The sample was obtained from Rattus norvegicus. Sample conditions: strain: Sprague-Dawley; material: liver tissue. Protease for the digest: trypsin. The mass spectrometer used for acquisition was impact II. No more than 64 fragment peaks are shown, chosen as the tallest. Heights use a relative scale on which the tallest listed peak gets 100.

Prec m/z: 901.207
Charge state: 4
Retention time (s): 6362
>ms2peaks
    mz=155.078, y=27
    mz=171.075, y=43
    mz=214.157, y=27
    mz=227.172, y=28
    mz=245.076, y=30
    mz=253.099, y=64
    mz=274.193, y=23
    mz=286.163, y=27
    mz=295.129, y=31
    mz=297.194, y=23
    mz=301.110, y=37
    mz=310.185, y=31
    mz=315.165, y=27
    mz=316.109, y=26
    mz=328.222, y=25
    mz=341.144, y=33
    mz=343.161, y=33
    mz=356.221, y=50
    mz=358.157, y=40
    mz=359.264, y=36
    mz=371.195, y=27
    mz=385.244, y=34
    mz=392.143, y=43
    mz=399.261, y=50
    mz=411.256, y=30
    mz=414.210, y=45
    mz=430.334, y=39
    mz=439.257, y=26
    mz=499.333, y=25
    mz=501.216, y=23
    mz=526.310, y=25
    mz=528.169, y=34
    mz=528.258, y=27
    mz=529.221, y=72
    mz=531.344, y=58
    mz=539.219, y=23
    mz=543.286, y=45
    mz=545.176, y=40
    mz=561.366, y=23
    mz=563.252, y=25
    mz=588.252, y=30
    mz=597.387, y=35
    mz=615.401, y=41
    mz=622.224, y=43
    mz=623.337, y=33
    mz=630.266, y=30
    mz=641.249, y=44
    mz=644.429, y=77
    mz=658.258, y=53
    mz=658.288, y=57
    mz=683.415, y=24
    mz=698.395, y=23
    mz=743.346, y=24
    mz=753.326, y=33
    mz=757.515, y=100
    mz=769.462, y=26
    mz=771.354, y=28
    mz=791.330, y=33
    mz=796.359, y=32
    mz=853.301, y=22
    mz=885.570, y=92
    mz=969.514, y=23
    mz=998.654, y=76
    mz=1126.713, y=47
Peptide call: IDNADELLESFLDGFHDESTQVQLQLLTAIVK
Probability correct: 0.90
Matched intensity: 41%
Bonds covered: 11 of 31
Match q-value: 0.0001
Protein: AP-1 complex subunit beta-1 (Ap1b1, P52303)
Observed mass: 3600.799 Da
Order not fixed by the main ion series: I1-N3, A4-D5, L8-V22, T28-A29, I30-K32
Peak labels: 301.11 [internal DNA], 315.17 [a3], 316.11 [internal ADE], 328.22 [internal LLT], 343.16 [b3], 358.16 [internal DEL], 359.26 [y3], 385.24 [internal TAIV], 399.26 [internal LLTA], 529.22 [b5], 531.34 [y5], 630.27 [a6], 644.43 [y6], 658.26 [b6], 753.33 [b7-H2O], 757.52 [y7], 771.35 [b7], 885.57 [y8], 998.65 [y9], 1126.71 [y10]